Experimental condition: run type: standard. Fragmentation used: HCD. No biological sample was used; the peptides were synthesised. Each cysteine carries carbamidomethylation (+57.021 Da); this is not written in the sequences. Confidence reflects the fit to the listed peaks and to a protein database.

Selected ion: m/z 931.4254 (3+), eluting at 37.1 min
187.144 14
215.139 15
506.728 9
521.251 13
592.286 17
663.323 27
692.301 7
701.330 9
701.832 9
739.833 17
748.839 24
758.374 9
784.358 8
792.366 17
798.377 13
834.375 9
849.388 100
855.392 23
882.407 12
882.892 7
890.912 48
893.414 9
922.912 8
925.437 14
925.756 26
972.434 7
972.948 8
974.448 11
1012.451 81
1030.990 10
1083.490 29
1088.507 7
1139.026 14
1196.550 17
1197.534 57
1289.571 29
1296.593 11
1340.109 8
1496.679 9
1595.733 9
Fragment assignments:
mz,ion
521.251,y4
592.286,y5
663.323,y6
792.366,y7
849.388,y8
1012.451,y9
506.728,y9²⁺
1083.490,y10
1197.534,y11
1296.593,y12
974.448,y17²⁺
1030.990,y18²⁺
1088.507,y19²⁺
1139.026,y20²⁺
1196.550,y21²⁺
1289.571,y23²⁺
1340.109,y24²⁺
215.139,b2
1496.679,b13
748.839,b13²⁺
1595.733,b14
798.377,b14²⁺
855.392,b15²⁺
890.912,b16²⁺
972.434,b17²⁺
739.833,b13-H2O²⁺
882.407,b16-NH3²⁺
187.144,a2
925.437,precursor-H2O³⁺
925.756,precursor-NH3³⁺
Candidate sequences:
#1 LTGEDTDLYRCTAVNAYGEAACSVR [very high, 99%]
Molecular formula: C115H182N34O43S2; Calculated monoisotopic mass: 2791.2541 Da; Precursor mass error: +0.1 ppm; Explained intensity: 89%; Bonds covered: 16 of 24; Order not fixed by the main ion series: G3-E4, Y9-A13, C22-R25